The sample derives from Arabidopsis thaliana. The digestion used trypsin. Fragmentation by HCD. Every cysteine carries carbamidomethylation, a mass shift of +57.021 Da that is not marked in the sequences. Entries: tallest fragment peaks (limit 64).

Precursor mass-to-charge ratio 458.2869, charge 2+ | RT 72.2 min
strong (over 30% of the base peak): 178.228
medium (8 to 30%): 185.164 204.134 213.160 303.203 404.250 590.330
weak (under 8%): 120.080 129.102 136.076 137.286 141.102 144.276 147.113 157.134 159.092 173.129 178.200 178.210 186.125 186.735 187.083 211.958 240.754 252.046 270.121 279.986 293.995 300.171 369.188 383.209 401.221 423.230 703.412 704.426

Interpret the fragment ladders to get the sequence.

Precursor record: m/z 458.2869 | charge 2+ | neutral mass 914.559 Da.

With water plus a proton (19.018) as the starting point, the y ladder from the C-terminus reads:
y1 147.113: +128.095 = K
y2 204.134: +57.021 = G
y3 303.203: +99.069 = V
y4 404.250: +101.047 = T
y5 590.330: +186.080 = W
y6 703.412: +113.082 = L/I
From: last y ion; to: whole peptide (MH+); difference: 212.15 = a mass that would fit L/I + V

So far the sequence reads (212.15 Da)LWTVGK, with masses in place of the unread parts. Read L as L or I.

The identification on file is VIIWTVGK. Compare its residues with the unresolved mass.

212.15 Da is VI, whose residues add up to 212.152.
Calculated mass 914.559 Da; observed 914.559 Da.

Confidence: near certain
Peak annotations: 147.11 y_1, 204.13 y_2, 303.20 y_3, 404.25 y_4, 590.33 y_5, 703.41 y_6, 213.16 b_2, 129.10 y_1-H2O, 186.13 y_2-H2O, 185.16 a_2, 383.21 int. IWT-H2O, 401.22 int. IWT, 159.09 W immonium